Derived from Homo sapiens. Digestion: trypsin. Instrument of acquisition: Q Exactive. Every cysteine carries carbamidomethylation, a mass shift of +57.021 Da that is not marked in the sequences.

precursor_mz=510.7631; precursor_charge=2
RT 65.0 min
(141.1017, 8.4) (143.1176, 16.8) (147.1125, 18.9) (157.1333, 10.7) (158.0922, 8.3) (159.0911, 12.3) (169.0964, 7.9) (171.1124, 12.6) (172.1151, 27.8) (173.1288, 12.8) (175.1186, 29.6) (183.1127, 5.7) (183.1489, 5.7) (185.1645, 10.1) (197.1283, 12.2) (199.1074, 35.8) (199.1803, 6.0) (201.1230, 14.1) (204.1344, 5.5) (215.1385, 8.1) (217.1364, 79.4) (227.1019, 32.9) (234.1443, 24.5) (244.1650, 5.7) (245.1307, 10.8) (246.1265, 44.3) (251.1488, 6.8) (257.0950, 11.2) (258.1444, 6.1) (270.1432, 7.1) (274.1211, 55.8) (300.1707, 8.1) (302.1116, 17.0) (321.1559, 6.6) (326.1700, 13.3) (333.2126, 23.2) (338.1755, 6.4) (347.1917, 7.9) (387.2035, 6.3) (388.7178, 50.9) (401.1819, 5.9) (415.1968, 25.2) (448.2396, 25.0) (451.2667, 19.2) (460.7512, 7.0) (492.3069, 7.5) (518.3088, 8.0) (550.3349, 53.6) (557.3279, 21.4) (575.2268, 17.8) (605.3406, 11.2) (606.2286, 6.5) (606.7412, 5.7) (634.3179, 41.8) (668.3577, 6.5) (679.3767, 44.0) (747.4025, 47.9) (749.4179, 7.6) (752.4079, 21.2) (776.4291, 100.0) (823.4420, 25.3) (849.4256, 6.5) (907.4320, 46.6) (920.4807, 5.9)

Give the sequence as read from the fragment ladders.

A neutral mass of 1019.512 Da follows from the precursor at m/z 510.7631 with charge 2+.

y-ion series, C-terminus onward, starting at 19.018 (water plus a proton):
y1 147.1125: +128.0947 = K
y2 234.1443: +87.0318 = S
y3 333.2126: +99.0683 = V
y4 448.2396: +115.0270 = D
y5 634.3179: +186.0783 = W
y6 747.4025: +113.0846 = L/I
y7 907.4320: +160.0295 = C(+57.02)
Last y ion to whole peptide (MH+): 113.09 = L/I

Beginning at a proton (1.007), read the b ions from the N-terminus:
b2 274.1211: +273.1138 = a gap, perhaps C(+57.02) + L/I, or S + W
b3 387.2035: +113.0824 = L/I

For the matched peptide, ICIWDVSK, the calculated mass is 1019.511 Da. Telling L from I takes more than these masses.

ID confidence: almost certain
Fragment assignments:
  147.1125 y1
  159.0911 immonium W
  234.1443 y2
  246.1265 a2
  274.1211 b2
  333.2126 y3
  387.2035 b3
  401.1819 internal WDV
  415.1968 internal IWD
  448.2396 y4
  575.2268 internal CIWD
  634.3179 y5
  747.4025 y6
  907.4320 y7
Likely also present: MLPEVLYR, charge 2, m/z 510.78; its peaks: y1 175.1186, b2 245.1307, y3 451.2667, y4 550.3349, y5 679.3767, y6 776.4291